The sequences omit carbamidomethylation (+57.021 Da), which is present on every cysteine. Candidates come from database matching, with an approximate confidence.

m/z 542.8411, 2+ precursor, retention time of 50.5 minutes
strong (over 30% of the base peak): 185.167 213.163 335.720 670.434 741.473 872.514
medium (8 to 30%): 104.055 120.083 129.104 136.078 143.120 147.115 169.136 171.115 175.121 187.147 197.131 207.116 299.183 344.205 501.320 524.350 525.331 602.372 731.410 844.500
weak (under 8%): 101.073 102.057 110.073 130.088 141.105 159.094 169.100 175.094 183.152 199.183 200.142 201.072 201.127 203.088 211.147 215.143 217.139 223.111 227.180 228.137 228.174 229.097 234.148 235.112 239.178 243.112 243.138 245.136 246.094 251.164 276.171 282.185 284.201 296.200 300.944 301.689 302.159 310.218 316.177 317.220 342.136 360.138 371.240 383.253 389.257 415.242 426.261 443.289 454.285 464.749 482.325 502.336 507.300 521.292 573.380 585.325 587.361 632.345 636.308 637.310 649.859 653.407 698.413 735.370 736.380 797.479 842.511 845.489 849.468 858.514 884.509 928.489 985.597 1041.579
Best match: VLMAPAIITR
Reliability: very strong
Modified residues: none
Molecular formula: C49H89N13O12S
Backbone bonds with an ion: 8 of 9
Precursor neutral mass: 1083.668 Da
Ion assignments:
- 104.055: M immonium
- 141.105: AP-CO internal
- 169.100: AP internal
- 175.094: MA-CO internal
- 175.121: y1
- 185.167: a2
- 187.147: IT-CO internal
- 197.131: IT-H2O internal
- 199.183: II-CO internal
- 203.088: MA internal
- 213.163: b2
- 215.143: IT internal
- 217.139: LM-CO internal
- 227.180: II internal
- 245.136: LM internal
- 276.171: y2
- 282.185: PAI internal
- 335.720: y6++
- 344.205: b3
- 371.240: y7++
- 389.257: y3
- 415.242: b4
- 573.380: y5
- 653.407: y6-NH3
- 670.434: y6
- 741.473: y7
- 872.514: y8
- 985.597: y9

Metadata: Digestion: trypsin. Acquired on Q Exactive HF-X with HCD.